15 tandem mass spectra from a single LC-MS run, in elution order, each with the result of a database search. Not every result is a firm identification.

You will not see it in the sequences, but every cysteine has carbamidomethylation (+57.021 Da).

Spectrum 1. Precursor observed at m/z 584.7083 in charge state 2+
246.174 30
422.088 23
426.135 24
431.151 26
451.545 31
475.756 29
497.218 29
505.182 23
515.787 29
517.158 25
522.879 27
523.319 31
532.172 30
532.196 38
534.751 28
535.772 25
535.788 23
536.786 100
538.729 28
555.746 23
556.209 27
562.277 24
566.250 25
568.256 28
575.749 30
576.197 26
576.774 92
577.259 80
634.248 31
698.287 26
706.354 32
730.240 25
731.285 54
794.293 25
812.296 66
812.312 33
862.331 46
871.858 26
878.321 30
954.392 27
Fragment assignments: 517.16 (b3); 576.20 (precursor-NH3^2); 634.25 (y5-H2O); 794.29 (y6-H2O); 812.30 (y6)
Peptide: LY(ph)CETCDK
Probability: 90%
Also possible: none in contention
Formula: C44H70N11O20PS2
Theoretical neutral mass: 1167.3978 Da
Mass error: +3.7 ppm
Organism: Homo sapiens

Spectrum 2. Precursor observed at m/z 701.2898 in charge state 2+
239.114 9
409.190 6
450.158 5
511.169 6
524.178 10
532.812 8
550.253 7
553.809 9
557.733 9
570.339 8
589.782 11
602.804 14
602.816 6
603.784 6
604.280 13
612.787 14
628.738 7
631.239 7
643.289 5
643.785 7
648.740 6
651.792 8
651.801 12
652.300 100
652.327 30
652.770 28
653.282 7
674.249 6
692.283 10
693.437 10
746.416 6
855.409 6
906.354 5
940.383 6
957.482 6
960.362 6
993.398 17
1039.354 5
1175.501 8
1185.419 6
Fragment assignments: 409.19 (b3); 628.74 (y10-NH3^2); 652.30 (precursor-H3PO4^2); 692.28 (precursor-H2O^2); 906.35 (y7); 993.40 (y8); 1039.35 (b8-NH3); 1175.50 (y10-H3PO4)
Peptide: KLS(ph)SETY(ph)SQAK
Probability: 75%
Also possible: KLSS(ph)ETY(ph)SQAK - 5%
Same sequence; the site is what is uncertain.
Organism: Homo sapiens

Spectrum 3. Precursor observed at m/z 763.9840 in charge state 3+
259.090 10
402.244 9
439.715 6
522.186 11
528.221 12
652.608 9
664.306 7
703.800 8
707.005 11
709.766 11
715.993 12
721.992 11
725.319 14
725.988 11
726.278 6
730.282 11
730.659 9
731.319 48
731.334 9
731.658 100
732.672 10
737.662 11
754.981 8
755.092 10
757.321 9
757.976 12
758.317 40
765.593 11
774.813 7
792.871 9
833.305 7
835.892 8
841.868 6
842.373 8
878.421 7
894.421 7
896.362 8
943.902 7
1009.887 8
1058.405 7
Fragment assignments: 402.24 (y3); 439.72 (y7^2); 522.19 (b5); 731.32 (precursor-H3PO4^3); 731.66 (precursor-H3PO4^3 13C); 757.98 (precursor-H2O^3); 758.32 (precursor-NH3^3); 792.87 (y16-NH3^2); 835.89 (y17-H3PO4^2); 878.42 (y7); 1058.41 (b21^2)
Peptide: DSSTMS(ph)HTVAGGGSGDHSHQVR
Probability: 25%
Also possible: DSSTMSHTVAGGGS(ph)GDHSHQVR - 20%; DSSTMSHT(ph)VAGGGSGDHSHQVR - 10%; DSSTMSHTVAGGGSGDHS(ph)HQVR - 5%
Same sequence; the site is what is uncertain.

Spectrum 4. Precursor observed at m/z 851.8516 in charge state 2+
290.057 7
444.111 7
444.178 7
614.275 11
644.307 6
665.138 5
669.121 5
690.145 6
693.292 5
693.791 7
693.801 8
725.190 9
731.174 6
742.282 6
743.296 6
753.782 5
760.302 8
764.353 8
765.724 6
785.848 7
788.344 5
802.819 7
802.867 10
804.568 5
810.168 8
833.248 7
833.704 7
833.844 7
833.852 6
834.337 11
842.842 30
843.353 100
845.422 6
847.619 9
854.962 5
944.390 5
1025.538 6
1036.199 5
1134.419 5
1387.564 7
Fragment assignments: 644.31 (y12-H3PO4^2); 693.29 (y12^2); 693.79 (y12^2 13C); 742.28 (b7-H2O); 760.30 (b7); 802.87 (precursor-H3PO4^2); 842.84 (precursor-H2O^2); 843.35 (precursor-NH3^2); 845.42 (y8-H3PO4); 944.39 (b9)
Peptide: ESTPSEEPSPPHNS(ph)K
Probability: 30%
Also possible: ESTPSEEPS(ph)PPHNSK - 25%
Same sequence; the site is what is uncertain.

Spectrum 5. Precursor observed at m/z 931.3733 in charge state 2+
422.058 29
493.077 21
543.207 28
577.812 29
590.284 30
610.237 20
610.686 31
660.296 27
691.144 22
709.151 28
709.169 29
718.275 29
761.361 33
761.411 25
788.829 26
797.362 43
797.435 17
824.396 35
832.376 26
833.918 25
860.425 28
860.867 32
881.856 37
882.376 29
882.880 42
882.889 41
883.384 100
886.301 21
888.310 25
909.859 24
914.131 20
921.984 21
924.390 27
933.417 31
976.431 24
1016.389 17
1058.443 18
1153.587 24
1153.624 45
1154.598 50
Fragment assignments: 660.30 (y6); 691.14 (b6-H2O); 709.15 (b6); 761.36 (y7); 860.43 (y8); 882.38 (precursor-H3PO4^2); 882.88 (precursor-H3PO4^2 13C); 1153.59 (y11)
Peptide: S(ph)EASSS(ph)PPVVTSSSHSR
Probability: 45%
Also possible: S(ph)EAS(ph)SSPPVVTSSSHSR - 15%; SEAS(ph)SS(ph)PPVVTSSSHSR - 10%; S(ph)EASS(ph)SPPVVTSSSHSR - 10%
Same sequence; the site is what is uncertain.

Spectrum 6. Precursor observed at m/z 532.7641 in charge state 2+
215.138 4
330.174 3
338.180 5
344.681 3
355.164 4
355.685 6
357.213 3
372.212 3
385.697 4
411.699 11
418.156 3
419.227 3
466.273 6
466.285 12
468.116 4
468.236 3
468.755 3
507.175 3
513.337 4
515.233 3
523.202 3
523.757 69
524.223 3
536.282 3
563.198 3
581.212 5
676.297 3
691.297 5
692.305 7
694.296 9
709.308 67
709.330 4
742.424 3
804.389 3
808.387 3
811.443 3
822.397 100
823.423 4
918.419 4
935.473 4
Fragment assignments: 215.14 (a2); 355.16 (y4^2); 411.70 (y5^2); 466.27 (y3); 468.24 (y6^2); 523.76 (precursor-H2O^2); 563.20 (int Y(ph)YR); 691.30 (y4-H2O); 709.31 (y4); 822.40 (y5); 918.42 (b6); 935.47 (y6)
Peptide: EILY(ph)YRK
Probability: 85%
Also possible: EILYY(ph)RK - 15%
Same sequence; the site is what is uncertain.
Formula: C47H74N11O15P
Theoretical neutral mass: 1063.5103 Da
Mass error: +3.1 ppm
Organism: Homo sapiens

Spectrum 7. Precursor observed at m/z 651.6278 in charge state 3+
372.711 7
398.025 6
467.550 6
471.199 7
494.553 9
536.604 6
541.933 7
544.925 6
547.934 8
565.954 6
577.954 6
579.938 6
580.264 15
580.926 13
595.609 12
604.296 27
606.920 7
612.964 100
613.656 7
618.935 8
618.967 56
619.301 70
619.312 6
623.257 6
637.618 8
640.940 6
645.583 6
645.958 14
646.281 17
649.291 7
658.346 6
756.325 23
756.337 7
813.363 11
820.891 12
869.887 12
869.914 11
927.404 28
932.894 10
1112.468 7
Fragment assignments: 580.26 (y13^3); 618.97 (precursor-H3PO4^3); 619.30 (precursor-H3PO4^3 13C); 645.96 (precursor-NH3^3); 756.33 (y11^2); 820.89 (y13-H3PO4^2); 869.89 (y13^2); 927.40 (y14^2); 1112.47 (b9-H3PO4)
Peptide: VDNLTY(ph)RTS(ph)PDSLRR
Probability: 30%
Also possible: VDNLTY(ph)RTSPDS(ph)LRR - 25%; VDNLTYRTS(ph)PDS(ph)LRR - 10%; VDNLTY(ph)RT(ph)SPDSLRR - 5%
Same sequence; the site is what is uncertain.

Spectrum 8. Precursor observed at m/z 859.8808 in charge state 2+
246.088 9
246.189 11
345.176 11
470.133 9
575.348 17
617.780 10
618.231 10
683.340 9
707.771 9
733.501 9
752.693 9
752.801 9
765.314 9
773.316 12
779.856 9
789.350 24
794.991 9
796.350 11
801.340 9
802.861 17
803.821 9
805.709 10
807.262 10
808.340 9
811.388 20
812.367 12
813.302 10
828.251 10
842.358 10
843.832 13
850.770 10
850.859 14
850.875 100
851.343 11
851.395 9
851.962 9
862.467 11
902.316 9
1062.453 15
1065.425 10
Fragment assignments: 850.88 (precursor-H2O^2); 1062.45 (y8)
Peptide: ENGEVKPY(ph)SIEMSR
Probability: 25%
Also possible: ENGEVKPYSIEMS(ph)R - 20%; ENGEVKPYS(ph)IEMSR - 15%
Same sequence; the site is what is uncertain.

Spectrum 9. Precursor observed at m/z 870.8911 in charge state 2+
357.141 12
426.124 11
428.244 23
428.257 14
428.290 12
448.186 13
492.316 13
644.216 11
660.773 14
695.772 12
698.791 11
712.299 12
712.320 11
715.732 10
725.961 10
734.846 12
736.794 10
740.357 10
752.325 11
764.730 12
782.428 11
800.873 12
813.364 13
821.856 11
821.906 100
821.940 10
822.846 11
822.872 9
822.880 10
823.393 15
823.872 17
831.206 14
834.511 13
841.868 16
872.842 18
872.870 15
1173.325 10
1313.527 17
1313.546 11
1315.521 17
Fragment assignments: 428.24 (y4); 821.91 (precursor-H3PO4^2); 834.51 (y8); 1313.53 (b11)
Peptide: S(ph)QSRSNS(ph)PLPVPPSK
Probability: 25%
Also possible: SQS(ph)RSNS(ph)PLPVPPSK - 10%; SQSRS(ph)NS(ph)PLPVPPSK - 10%
Same sequence; the site is what is uncertain.

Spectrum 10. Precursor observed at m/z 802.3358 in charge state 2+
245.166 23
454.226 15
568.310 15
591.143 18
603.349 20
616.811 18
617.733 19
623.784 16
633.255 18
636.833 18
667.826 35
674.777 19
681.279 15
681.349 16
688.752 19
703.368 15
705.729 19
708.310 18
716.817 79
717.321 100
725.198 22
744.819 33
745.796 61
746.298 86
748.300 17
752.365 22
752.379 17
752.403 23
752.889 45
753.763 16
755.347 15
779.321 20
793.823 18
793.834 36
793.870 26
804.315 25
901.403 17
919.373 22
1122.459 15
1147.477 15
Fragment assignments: 454.23 (b4); 688.75 (y10-NH3^2); 745.80 (y11^2); 746.30 (y11^2 13C); 793.82 (precursor-NH3^2)
Peptide: LPENY(ph)TDETWQK
Probability: 25%
Also possible: LPENYTDET(ph)WQK - 20%; LPENYT(ph)DETWQK - 15%
Same sequence; the site is what is uncertain.

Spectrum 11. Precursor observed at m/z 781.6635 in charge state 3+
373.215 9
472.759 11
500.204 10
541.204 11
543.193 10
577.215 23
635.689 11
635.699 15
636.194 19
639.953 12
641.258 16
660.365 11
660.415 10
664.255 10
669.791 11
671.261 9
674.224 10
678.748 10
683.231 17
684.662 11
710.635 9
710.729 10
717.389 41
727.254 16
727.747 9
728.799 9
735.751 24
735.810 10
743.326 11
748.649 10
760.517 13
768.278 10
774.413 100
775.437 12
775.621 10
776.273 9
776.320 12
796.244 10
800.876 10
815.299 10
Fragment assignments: 373.22 (y3); 543.19 (b9-H3PO4^2); 635.69 (b10^2); 660.37 (y6); 683.23 (b11-H2O^2); 717.39 (y7); 735.75 (b12^2); 774.41 (y8); 776.27 (b13-H2O^2)
Peptide: RTSS(ph)TCS(ph)NESLSVGGTSVTPR
Probability: 10%
Also possible: RTS(ph)STCS(ph)NESLSVGGTSVTPR - 10%; RTS(ph)S(ph)TCSNESLSVGGTSVTPR - 10%; RTSSTCS(ph)NES(ph)LSVGGTSVTPR - 5%
Same sequence; the site is what is uncertain.

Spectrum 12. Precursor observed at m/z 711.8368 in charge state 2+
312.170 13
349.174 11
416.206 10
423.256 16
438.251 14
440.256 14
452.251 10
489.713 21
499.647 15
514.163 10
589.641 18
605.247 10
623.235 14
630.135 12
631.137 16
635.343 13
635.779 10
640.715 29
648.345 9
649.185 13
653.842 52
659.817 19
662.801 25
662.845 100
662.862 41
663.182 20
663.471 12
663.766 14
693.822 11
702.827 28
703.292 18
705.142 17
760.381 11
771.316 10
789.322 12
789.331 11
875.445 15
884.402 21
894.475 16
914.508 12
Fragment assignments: 349.17 (y3); 605.25 (b5); 662.85 (precursor-H3PO4^2); 702.83 (precursor-H2O^2); 771.32 (b7-H2O); 789.33 (b7); 875.45 (y9); 884.40 (b8-H2O)
Peptide: (pyro)-QRS(ph)LGPSLATDKS
Probability: 90%
Also possible: none in contention
Formula: C56H96N17O24P
Theoretical neutral mass: 1421.6552 Da
Mass error: +2.7 ppm
Organism: Homo sapiens

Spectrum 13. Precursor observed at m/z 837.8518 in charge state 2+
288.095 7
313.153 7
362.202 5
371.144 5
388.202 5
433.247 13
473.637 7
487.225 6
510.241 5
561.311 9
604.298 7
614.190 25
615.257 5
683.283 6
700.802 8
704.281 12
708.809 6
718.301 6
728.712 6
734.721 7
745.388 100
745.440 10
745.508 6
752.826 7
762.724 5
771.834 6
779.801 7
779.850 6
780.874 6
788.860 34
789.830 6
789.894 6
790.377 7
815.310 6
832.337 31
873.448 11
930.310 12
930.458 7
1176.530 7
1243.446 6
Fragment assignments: 313.15 (int QPS); 362.20 (y3); 433.25 (y4); 614.19 (b5); 704.28 (b7-H3PO4); 745.39 (y7); 788.86 (precursor-H3PO4^2); 832.34 (b8-H3PO4); 873.45 (y8); 930.31 (b8); 930.46 (y9); 1176.53 (y11)
Peptide: S(ph)MSLDMGQPSQANTK
Probability: 55%
Also possible: SMS(ph)LDMGQPSQANTK - 45%
Same sequence; the site is what is uncertain.
Organism: Homo sapiens

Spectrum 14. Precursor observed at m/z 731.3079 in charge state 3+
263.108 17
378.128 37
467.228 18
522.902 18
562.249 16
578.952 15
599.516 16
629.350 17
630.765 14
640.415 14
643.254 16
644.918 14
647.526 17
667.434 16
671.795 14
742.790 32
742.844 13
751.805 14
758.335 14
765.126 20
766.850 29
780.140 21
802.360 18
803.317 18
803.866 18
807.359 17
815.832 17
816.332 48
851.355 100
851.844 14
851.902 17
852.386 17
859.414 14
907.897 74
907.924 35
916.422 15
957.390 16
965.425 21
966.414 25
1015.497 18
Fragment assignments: 378.13 (b3); 562.25 (b5); 742.79 (y12-NH3^2); 766.85 (y13-H3PO4^2); 802.36 (y14-H3PO4^2); 815.83 (y13^2); 851.36 (y14^2); 907.90 (y15^2); 916.42 (y16-H3PO4^2); 965.43 (y16^2)
Peptide: DFDIAEQNESSDEES(ph)LRK
Probability: 30%
Also possible: DFDIAEQNESS(ph)DEESLRK - 15%; DFDIAEQNES(ph)SDEESLRK - 10%
Same sequence; the site is what is uncertain.

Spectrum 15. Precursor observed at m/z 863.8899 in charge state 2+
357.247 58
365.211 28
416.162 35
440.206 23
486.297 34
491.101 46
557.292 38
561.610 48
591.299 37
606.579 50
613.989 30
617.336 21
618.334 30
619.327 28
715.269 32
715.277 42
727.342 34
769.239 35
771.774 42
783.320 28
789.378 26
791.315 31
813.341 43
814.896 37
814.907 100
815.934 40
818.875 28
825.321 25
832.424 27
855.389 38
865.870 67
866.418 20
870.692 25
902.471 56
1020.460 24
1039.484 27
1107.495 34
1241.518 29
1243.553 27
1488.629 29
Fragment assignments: 357.25 (y3); 486.30 (y4); 617.34 (y5); 727.34 (b7-H3PO4); 789.38 (y7); 814.90 (precursor-H3PO4^2); 825.32 (b7); 855.39 (precursor-NH3^2); 902.47 (y8); 1241.52 (y11)
Peptide: TLDRS(ph)GDLGDMEPLK
Probability: 70%
Also possible: T(ph)LDRSGDLGDMEPLK - 20%
Same sequence; the site is what is uncertain.
Organism: Homo sapiens

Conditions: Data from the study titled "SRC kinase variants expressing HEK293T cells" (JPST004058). The origin of the sample is Homo sapiens. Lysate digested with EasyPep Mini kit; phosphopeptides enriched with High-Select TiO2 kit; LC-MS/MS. The proteins were cleaved with trypsin.